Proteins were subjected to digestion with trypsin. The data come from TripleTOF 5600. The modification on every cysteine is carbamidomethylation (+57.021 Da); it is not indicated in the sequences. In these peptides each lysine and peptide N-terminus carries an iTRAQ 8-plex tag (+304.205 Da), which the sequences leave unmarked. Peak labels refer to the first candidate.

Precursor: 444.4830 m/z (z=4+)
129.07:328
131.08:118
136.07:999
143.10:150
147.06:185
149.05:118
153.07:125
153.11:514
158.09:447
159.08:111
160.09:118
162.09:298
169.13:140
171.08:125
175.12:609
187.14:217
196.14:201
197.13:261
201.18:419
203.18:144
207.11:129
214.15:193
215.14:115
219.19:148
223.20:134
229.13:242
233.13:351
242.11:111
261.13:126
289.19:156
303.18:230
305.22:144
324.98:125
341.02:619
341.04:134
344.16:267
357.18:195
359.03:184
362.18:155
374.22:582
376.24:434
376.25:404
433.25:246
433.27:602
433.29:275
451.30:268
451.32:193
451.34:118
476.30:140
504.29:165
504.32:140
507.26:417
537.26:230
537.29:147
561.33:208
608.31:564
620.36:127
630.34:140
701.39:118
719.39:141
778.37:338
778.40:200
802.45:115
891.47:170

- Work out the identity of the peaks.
  immonium Y = 136.07, y1 = 175.12, b2 = 433.27, y4 = 374.22, y6 = 608.31, y1-NH3 = 158.09, b1 = 376.25, y2-NH3 = 229.13, y3 = 303.18, b4 = 561.33, y4-NH3 = 357.18, y9-CH4SO = 891.47, b6 = 719.39, b5-H2O = 630.34, a3 = 476.30, b3 = 504.32, b6-H2O = 701.39, b7-H2O = 802.45

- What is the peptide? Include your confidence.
  #1 AGAGSATLSM[Oxidation]AYAGAR (99%)

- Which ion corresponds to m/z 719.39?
  Ion b6 is the peak at m/z 719.39: the first 6 residues (AGAGSA), charge 1+.